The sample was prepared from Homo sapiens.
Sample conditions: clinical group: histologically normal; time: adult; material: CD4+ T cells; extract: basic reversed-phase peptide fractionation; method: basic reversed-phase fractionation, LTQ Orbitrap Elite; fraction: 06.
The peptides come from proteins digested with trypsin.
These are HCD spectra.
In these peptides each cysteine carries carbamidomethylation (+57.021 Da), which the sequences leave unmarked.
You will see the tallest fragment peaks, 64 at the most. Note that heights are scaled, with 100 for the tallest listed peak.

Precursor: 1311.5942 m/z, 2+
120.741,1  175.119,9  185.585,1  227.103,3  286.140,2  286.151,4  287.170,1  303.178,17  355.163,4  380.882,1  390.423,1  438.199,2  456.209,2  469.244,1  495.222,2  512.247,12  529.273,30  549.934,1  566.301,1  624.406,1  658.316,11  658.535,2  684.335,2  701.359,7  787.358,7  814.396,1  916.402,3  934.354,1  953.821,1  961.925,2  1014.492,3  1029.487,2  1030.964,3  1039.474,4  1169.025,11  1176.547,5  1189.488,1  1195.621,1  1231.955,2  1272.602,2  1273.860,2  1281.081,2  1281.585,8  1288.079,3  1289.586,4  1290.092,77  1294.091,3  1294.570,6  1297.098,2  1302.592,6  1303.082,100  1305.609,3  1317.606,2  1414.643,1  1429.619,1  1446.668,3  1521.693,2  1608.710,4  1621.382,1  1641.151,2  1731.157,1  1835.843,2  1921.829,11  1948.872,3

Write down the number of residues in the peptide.
A total of 22 residues.

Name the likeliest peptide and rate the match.
- (carb)-LESTARPSESSEEFLEEEPEQR - 99%

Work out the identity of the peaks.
{"175.119": "y1", "303.178": "y2", "529.273": "y4", "658.316": "y5", "787.358": "y6", "916.402": "y7", "1029.487": "y8", "1176.547": "y9", "1305.609": "y10", "1608.710": "y13", "1921.829": "y16", "1039.474": "y17(2+)", "1169.025": "y20(2+)", "286.140": "b2", "701.359": "b6", "1014.492": "b9", "1317.606": "b12", "1835.843": "b16", "286.151": "y2-NH3", "512.247": "y4-NH3", "1030.964": "y17-NH3(2+)", "355.163": "b3-H2O", "456.209": "b4-H2O", "684.335": "b6-NH3", "1429.619": "b13-NH3", "1302.592": "precursor-H2O(2+)", "1303.082": "precursor-NH3(2+)", "227.103": "int EP"}